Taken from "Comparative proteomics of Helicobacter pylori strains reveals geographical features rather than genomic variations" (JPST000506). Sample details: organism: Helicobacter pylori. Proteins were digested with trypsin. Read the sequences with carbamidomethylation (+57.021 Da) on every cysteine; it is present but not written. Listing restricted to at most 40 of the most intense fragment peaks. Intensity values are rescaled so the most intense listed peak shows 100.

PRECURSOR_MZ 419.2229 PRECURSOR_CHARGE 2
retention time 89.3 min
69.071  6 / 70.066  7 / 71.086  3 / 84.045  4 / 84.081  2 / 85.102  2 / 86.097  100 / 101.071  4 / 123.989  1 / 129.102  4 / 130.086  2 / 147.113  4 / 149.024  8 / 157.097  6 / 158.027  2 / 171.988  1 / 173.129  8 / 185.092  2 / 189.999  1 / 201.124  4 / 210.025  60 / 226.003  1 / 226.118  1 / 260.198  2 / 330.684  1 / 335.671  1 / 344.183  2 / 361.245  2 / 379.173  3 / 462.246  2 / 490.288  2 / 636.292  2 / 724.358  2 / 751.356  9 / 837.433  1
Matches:
  ISM[Oxidation]ETLK	99%
Elemental formula: C35H64N8O13S; Calculated mass: 836.4314 Da; Error: -0.1 ppm; Cleavages seen: 6 of 6; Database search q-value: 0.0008; Measured neutral mass: 836.431 Da; Stretches of unproven order: none
Fragment assignments:
147.113	y_1
260.198	y_2
361.245	y_3
490.288	y_4
724.358	y_6
201.124	b_2
129.102	y_1-H2O
130.086	y_1-NH3
173.129	a_2
344.183	ETL internal
84.045	imm(E-H2O)
84.081	imm(K-NH3)
86.097	imm(L/I)